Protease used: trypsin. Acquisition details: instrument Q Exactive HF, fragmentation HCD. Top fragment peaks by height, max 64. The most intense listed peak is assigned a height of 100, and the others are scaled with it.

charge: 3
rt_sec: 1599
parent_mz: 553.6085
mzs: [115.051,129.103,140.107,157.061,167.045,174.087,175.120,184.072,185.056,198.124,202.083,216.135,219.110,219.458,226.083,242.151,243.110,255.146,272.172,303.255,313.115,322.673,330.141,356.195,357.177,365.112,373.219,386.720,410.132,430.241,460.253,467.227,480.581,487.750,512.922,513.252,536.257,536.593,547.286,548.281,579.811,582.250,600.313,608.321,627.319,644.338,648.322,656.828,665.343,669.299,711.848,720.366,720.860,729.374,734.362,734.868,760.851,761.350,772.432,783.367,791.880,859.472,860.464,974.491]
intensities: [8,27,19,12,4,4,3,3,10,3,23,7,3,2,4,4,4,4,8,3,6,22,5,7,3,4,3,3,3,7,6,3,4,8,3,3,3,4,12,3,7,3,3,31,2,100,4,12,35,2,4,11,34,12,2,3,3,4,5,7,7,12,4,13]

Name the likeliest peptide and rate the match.
#1 SNQNGK[Propionyl]DSKPSSTPR (0.90)

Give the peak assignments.
y1 (175.120), y2 (272.172), y3 (373.219), y4 (460.253), y5 (547.286), y6 (644.338), y6^2 (322.673), y7 (772.432), y7^2 (386.720), y8 (859.472), y8^2 (430.241), y9 (974.491), y9^2 (487.750), y10^2 (579.811), y11^2 (608.321), y12^2 (665.343), y13^2 (729.374), b2 (202.083), b3 (330.141), y2-17 (255.146), y3-17 (356.195), y12-17^2 (656.828), y13-18^2 (720.366), y13-17^2 (720.860), b2-18 (184.072), b2-17 (185.056), b3-17 (313.115), a2 (174.087), internal SK-18 (198.124), internal SK (216.135), internal GK[Propionyl] (242.151), internal NQ (243.110), internal GK[Propionyl]D (357.177)